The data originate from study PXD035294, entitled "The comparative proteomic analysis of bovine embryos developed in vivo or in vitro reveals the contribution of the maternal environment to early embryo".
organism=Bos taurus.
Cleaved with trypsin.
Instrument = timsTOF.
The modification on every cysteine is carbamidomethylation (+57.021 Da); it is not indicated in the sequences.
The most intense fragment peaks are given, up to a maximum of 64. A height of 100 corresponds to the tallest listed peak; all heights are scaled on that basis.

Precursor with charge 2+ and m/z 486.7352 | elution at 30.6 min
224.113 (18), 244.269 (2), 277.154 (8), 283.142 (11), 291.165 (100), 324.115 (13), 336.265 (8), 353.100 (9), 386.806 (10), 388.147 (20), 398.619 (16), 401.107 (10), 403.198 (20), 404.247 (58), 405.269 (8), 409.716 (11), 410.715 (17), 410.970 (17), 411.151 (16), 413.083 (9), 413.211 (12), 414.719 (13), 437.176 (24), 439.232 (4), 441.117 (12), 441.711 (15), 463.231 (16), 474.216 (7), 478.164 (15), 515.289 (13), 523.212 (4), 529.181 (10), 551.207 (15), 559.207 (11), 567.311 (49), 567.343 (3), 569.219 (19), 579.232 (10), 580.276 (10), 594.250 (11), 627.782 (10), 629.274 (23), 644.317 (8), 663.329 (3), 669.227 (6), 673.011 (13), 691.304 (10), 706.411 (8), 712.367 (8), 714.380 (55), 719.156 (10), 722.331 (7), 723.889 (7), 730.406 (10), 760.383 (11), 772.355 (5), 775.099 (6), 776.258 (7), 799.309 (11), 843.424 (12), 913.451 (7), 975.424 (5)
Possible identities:
  EEFYIGSK, 0.99
Matched intensity: 38%
Bonds covered: 5 of 7
Protein match: ferroxidase (CP, A0AAA9T0U0)
Protein positions: 761-768
Protein's organism: Bos taurus
Observed mass: 971.456 Da
Peaks accounted for: 291.17 -> y3, 388.15 -> b3-H2O, 404.25 -> y4, 413.21 -> y7-H2O(2+), 551.21 -> b4-H2O, 567.31 -> y5, 569.22 -> b4, 714.38 -> y6, 843.42 -> y7